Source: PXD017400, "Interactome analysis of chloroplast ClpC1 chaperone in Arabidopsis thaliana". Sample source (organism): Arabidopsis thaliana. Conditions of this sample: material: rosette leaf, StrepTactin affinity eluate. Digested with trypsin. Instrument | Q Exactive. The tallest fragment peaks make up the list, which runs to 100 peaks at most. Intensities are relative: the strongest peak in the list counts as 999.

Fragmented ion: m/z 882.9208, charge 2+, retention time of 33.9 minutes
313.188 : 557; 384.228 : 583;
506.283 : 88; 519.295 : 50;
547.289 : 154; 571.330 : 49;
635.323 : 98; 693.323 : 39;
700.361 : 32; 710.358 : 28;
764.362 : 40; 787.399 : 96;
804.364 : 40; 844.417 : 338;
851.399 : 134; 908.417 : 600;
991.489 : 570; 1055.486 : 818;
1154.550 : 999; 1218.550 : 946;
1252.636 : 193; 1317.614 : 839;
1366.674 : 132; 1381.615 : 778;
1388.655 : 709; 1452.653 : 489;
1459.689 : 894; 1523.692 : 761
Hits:
- (cam)-ALAAYYFGSEEAM(ox)IR, likely
Interpreted peaks:
ion	m/z
y10-CH4SO	1154.550
y10	1218.550
y13-CH4SO	1459.689
y11-CH4SO	1317.614
y9	1055.486
y11	1381.615
y13	1523.692
y12-CH4SO	1388.655
y8	908.417
b4	384.228
y9-CH4SO	991.489
b3	313.188
y12	1452.653
y8-CH4SO	844.417
b5	547.289
y7	851.399
y5	635.323
y7-CH4SO	787.399
y4	506.283
a5	519.295
y6	764.362
y6-CH4SO	700.361
b6	710.358